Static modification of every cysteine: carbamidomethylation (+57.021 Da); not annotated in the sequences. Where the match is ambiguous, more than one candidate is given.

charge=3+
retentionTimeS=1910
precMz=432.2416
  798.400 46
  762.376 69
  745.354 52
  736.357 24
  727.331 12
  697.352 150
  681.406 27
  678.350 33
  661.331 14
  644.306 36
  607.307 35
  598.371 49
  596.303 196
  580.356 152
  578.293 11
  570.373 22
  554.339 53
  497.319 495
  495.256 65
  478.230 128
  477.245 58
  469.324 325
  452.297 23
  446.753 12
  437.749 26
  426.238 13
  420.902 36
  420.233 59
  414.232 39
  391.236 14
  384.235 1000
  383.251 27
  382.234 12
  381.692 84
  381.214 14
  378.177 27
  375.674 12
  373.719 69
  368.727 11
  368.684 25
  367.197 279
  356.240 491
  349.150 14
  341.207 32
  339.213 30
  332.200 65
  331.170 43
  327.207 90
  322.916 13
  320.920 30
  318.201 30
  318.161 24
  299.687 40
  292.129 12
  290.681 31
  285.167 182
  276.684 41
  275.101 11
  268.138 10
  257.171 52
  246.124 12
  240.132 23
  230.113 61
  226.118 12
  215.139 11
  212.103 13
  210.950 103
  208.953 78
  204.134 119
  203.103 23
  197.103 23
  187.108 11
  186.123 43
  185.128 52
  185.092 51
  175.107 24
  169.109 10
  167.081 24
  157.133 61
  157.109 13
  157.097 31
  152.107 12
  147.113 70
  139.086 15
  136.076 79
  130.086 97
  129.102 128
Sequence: RGAVLTTTQYGK
Probability: 99%
Chemical formula: C56H95N17O18
Bonds covered: 9 of 11
Source protein: FMR1-interacting protein NUFIP1 (NUFIP1, Q9UHK0)
Position in protein: 266-277
Order not fixed by the main ion series: R1-A3
Matched peaks: 129.102 = y1-H2O, 130.086 = y1-NH3, 136.076 = immonium Y, 147.113 = y1, 175.107 = internal TT-CO, 185.092 = internal TT-H2O, 186.123 = y2-H2O, 187.108 = y2-NH3, 197.103 = b2-NH3, 203.103 = internal TT, 204.134 = y2, 212.103 = internal TQ-H2O, 215.139 = internal LT, 230.113 = internal TQ, 257.171 = a3, 268.138 = b3-NH3, 285.167 = b3, 290.681 = b6-H2O^2, 292.129 = internal QY, 299.687 = b6^2, 341.207 = b7-H2O^2, 349.150 = internal QYG, 356.240 = a4, 367.197 = y3, 384.235 = b4, 426.238 = parent-H2O^3, 469.324 = a5, 477.245 = y4-H2O, 478.230 = y4-NH3, 495.256 = y4, 497.319 = b5, 570.373 = a6, 578.293 = y5-H2O, 580.356 = b6-H2O, 596.303 = y5, 598.371 = b6, 681.406 = b7-H2O, 697.352 = y6, 798.400 = y7

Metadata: Organism(s): Homo sapiens. Proteolytic enzyme: trypsin. Fragmentation mode: HCD.